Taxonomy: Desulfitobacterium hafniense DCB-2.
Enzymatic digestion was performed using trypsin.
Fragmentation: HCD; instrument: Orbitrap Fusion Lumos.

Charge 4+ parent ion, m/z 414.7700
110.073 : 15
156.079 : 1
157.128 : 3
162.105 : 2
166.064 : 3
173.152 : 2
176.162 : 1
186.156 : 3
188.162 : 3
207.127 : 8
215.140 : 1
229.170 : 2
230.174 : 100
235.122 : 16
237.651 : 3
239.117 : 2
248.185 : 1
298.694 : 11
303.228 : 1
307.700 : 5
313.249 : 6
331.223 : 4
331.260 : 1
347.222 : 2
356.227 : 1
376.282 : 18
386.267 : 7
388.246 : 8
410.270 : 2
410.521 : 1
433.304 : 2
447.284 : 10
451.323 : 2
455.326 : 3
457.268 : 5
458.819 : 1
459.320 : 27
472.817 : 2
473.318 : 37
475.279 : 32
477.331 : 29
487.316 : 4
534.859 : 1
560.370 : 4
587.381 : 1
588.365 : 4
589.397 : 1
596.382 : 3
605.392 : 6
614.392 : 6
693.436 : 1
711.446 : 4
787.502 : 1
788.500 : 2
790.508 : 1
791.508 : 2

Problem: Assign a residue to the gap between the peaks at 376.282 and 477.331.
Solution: The gap equals 101.049 and corresponds to threonine (T), which has a residue mass of 101.048.

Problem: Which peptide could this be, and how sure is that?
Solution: [TMT6plex]-TGSIK[TMT6plex]PHTK[TMT6plex]
Confidence: 0.99

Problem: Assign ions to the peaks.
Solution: 110.073: immonium H, 207.127: PH-CO internal, 230.174: whole tag, 235.122: PH internal, 239.117: HT internal, 298.694: y3-H2O(2+), 303.228: a1, 307.700: y3(2+), 331.223: b1, 347.222: y4-H2O(2+), 356.227: y4(2+), 376.282: y1, 388.246: b2, 410.270: parent-H2O(4+), 410.521: parent-NH3(4+), 447.284: a3, 455.326: K[TMT6plex]P internal, 457.268: b3-H2O, 459.320: y2-H2O, 473.318: b5(2+), 475.279: b3, 477.331: y2, 534.859: y5(2+), 560.370: a4, 588.365: b4, 596.382: y3-H2O, 614.392: y3, 693.436: y4-H2O, 711.446: y4